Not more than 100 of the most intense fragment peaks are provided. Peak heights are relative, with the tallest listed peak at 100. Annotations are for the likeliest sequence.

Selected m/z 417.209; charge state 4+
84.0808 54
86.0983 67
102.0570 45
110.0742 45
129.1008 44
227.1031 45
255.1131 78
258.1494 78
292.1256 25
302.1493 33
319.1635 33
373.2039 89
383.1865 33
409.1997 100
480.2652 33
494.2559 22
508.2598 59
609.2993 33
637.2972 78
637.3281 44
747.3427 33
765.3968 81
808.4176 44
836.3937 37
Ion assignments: 373.2039 y3; 302.1493 y5++; 409.1997 b3; 508.2598 b4; 637.2972 b5; 383.1865 b6++; 836.3937 b7; 129.1008 y1-H2O; 747.3427 b6-H2O; 480.2652 a4; 84.0808 K-NH3 immonium; 86.0983 L/I immonium
Suggested sequence: DRHVEQALNETPEK (near certain, 99%)
Modifications: none; Molecular formula: C69H112N22O26; Monoisotopic mass: 1664.8118 Da; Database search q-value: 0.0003; Protein's organism: Escherichia coli; Observed mass: 1664.807 Da; Stretches of unproven order: D1-H3, L8-N9, E10-T11, P12-K14

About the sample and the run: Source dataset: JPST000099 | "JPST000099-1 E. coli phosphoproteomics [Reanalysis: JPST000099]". This sample is of Escherichia coli origin. Digest: trypsin. Measured on TripleTOF 5600.